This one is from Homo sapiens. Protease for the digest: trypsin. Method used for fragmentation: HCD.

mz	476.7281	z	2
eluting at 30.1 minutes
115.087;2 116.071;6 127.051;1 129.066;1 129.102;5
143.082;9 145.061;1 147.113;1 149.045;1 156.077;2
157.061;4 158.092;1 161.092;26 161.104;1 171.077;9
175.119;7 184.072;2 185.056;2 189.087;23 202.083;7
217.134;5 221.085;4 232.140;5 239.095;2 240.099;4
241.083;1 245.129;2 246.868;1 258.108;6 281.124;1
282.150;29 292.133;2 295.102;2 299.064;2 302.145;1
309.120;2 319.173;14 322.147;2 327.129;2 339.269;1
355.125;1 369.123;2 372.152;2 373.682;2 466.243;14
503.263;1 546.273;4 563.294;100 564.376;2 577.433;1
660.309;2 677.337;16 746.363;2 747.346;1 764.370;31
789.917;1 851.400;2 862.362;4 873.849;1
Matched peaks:
m/z 563.294: y5
m/z 764.370: y7
m/z 282.150: y5++
m/z 161.092: a2
m/z 189.087: b2
m/z 677.337: y6
m/z 466.243: y4
m/z 319.173: y3
m/z 171.077: b2-H2O
m/z 202.083: internal SN
m/z 175.119: y1
m/z 258.108: b3-H2O
m/z 232.140: y2
m/z 217.134: internal PF-CO
m/z 546.273: y5-NH3
m/z 245.129: internal PF
m/z 851.400: y8
m/z 373.682: y7-H2O++
m/z 372.152: b4-H2O
m/z 184.072: internal SN-H2O
m/z 660.309: y6-NH3
m/z 746.363: y7-H2O
m/z 127.051: internal SG-H2O
m/z 158.092: y1-NH3
m/z 302.145: y3-NH3
m/z 747.346: y7-NH3
m/z 145.061: internal SG
Candidate peptides:
1. TSSNPFSGR | confident
Chemical formula: C39H61N13O15
Precursor error: +0.7 ppm
Intensity explained: 81%
Bonds covered: 8 of 8
Organism: Homo sapiens
Order not fixed by the main ion series: none